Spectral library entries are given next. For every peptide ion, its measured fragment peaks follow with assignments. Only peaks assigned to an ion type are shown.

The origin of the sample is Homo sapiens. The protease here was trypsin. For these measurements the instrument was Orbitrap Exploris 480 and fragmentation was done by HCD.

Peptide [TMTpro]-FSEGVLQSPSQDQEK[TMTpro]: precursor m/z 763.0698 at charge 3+
120.0808=92 [imm F];
157.0972=200 [internal GV];
185.0925=146 [internal SP];
198.0877=89 [internal QS-H2O];
216.0983=125 [internal QS];
242.1504=108 [internal LQ];
244.0929=78 [internal QD];
305.2147=398 [whole tag];
428.1792=111 [internal PSQD];
451.3204=578 [y1];
452.2835=155 [b1];
539.3155=174 [b2];
580.3616=278 [y2];
668.3575=142 [b3];
691.3956=125 [y3-NH3];
708.4221=173 [y3];
725.3792=811 [b4];
796.4540=280 [a5];
823.4490=272 [y4];
824.4475=999 [b5];
934.4833=81 [y5-NH3];
937.5333=311 [b6];
1135.5931=94 [y7]
Conf.: firm